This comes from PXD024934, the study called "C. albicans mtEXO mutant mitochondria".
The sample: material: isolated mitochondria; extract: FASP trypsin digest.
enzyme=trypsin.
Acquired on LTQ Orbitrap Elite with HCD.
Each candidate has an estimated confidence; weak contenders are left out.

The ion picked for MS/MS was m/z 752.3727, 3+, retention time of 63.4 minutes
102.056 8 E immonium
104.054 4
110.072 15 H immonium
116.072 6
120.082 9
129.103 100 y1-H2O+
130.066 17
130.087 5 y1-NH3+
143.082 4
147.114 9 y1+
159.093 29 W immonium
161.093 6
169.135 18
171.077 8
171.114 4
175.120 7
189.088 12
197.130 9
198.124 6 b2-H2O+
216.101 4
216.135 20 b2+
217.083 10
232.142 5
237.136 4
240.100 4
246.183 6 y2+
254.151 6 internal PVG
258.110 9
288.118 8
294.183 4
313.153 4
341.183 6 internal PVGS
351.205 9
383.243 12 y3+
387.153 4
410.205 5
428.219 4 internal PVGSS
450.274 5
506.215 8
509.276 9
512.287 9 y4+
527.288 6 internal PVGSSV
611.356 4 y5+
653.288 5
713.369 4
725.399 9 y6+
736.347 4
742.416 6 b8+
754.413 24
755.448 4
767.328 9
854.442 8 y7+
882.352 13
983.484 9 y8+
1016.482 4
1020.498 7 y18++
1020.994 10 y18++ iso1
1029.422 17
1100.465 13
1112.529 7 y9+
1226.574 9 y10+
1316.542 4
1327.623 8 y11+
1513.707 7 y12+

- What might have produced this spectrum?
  {"SKPVGSSVWTNEEENVEHVK": 0.99}

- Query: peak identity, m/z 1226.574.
  m/z 1226.574 is due to y10+, that is, the last 10 residues (NEEENVEHVK), charge 1+.

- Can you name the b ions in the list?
  b2 and b8.